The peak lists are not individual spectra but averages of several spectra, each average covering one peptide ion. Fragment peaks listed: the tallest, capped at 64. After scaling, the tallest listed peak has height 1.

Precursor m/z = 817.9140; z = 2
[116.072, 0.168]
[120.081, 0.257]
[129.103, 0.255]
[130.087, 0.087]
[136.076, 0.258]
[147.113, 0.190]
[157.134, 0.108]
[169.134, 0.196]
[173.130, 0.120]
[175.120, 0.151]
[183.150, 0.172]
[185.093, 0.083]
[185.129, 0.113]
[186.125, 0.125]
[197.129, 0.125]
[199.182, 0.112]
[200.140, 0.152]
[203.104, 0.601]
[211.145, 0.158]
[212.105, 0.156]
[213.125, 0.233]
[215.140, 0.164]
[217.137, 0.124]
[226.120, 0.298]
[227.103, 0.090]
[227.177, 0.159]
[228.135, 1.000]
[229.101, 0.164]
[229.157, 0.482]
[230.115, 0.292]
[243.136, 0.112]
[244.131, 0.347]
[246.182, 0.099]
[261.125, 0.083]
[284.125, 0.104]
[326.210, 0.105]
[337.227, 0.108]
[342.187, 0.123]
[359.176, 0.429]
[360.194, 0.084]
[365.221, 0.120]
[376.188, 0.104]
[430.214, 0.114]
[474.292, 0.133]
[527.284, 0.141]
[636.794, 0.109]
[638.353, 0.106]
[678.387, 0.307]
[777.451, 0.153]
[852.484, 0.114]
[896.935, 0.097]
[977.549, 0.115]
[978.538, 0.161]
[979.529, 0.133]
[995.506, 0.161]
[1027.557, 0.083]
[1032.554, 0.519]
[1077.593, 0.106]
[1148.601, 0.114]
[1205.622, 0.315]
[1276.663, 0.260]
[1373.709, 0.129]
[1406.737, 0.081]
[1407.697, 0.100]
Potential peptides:
1. [+43.0058]-ALMAGNEQVGFDLVK | 0.99
Modified residues: carbamylation on the N-terminus
Elemental formula: C71H115N19O23S
Matched intensity: 38%
Source protein: Deoxyribose-phosphate aldolase (deoC, P0A6L0)
Protein positions: 109-123
Labelled peaks:
[116.072, 0.168] [unassigned]
[120.081, 0.257] [immonium F]
[129.103, 0.255] [y1-H2O]
[130.087, 0.087] [y1-NH3]
[136.076, 0.258] [unassigned]
[147.113, 0.190] [y1]
[157.134, 0.108] [unassigned]
[169.134, 0.196] [unassigned]
[173.130, 0.120] [unassigned]
[175.120, 0.151] [unassigned]
[183.150, 0.172] [unassigned]
[185.093, 0.083] [unassigned]
[185.129, 0.113] [unassigned]
[186.125, 0.125] [unassigned]
[197.129, 0.125] [unassigned]
[199.182, 0.112] [unassigned]
[200.140, 0.152] [a2]
[203.104, 0.601] [unassigned]
[211.145, 0.158] [unassigned]
[212.105, 0.156] [unassigned]
[213.125, 0.233] [unassigned]
[215.140, 0.164] [unassigned]
[217.137, 0.124] [unassigned]
[226.120, 0.298] [unassigned]
[227.103, 0.090] [unassigned]
[227.177, 0.159] [unassigned]
[228.135, 1.000] [b2]
[229.101, 0.164] [unassigned]
[229.157, 0.482] [y2-NH3]
[230.115, 0.292] [unassigned]
[243.136, 0.112] [unassigned]
[244.131, 0.347] [unassigned]
[246.182, 0.099] [y2]
[261.125, 0.083] [unassigned]
[284.125, 0.104] [unassigned]
[326.210, 0.105] [unassigned]
[337.227, 0.108] [unassigned]
[342.187, 0.123] [unassigned]
[359.176, 0.429] [b3]
[360.194, 0.084] [unassigned]
[365.221, 0.120] [unassigned]
[376.188, 0.104] [internal FDL]
[430.214, 0.114] [b4]
[474.292, 0.133] [y4]
[527.284, 0.141] [unassigned]
[636.794, 0.109] [unassigned]
[638.353, 0.106] [unassigned]
[678.387, 0.307] [y6]
[777.451, 0.153] [y7]
[852.484, 0.114] [unassigned]
[896.935, 0.097] [unassigned]
[977.549, 0.115] [unassigned]
[978.538, 0.161] [unassigned]
[979.529, 0.133] [unassigned]
[995.506, 0.161] [unassigned]
[1027.557, 0.083] [unassigned]
[1032.554, 0.519] [unassigned]
[1077.593, 0.106] [unassigned]
[1148.601, 0.114] [y10]
[1205.622, 0.315] [y11]
[1276.663, 0.260] [y12]
[1373.709, 0.129] [unassigned]
[1406.737, 0.081] [unassigned]
[1407.697, 0.100] [y13]

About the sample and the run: The sample comes from Escherichia coli. Fragmentation mode: HCD.